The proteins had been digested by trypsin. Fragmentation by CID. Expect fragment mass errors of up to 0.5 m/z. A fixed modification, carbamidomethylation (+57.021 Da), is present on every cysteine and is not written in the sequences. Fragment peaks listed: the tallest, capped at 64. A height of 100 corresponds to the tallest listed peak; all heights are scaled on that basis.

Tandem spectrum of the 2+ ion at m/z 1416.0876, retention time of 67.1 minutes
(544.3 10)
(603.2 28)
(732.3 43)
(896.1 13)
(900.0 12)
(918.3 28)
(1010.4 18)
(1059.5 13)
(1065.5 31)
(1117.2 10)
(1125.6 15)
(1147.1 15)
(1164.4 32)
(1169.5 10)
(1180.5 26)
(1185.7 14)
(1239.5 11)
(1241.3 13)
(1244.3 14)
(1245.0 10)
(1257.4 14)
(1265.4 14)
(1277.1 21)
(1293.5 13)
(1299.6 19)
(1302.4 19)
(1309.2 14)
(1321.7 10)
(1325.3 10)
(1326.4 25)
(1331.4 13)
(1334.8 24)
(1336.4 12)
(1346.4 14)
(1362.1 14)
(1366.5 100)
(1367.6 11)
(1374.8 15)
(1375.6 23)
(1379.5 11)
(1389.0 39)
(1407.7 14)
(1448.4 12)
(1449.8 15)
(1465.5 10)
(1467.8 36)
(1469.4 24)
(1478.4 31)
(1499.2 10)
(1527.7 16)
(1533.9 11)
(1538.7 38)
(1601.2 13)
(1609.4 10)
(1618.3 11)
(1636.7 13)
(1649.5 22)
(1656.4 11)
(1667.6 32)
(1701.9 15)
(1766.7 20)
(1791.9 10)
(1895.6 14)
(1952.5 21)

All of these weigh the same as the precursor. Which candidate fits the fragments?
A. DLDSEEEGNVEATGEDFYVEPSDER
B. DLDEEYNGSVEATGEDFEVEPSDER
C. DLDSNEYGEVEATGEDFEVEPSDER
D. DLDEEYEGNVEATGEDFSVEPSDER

D: DLDEEYEGNVEATGEDFSVEPSDER.

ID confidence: secure, 99%
Interpreted peaks: 603.2 = y5; 732.3 = y6; 918.3 = y8; 1065.5 = y9 or b9; 1164.4 = b10; 1180.5 = y10; 1265.4 = a11; 1293.5 = b11; 1346.4 = b12-H2O; 1366.5 = y12; 1367.6 = y12 13C; 1448.4 = b13-NH3; 1465.5 = b13; 1467.8 = y13; 1538.7 = y14; 1667.6 = y15; 1766.7 = y16 or b16; 1895.6 = b17-H2O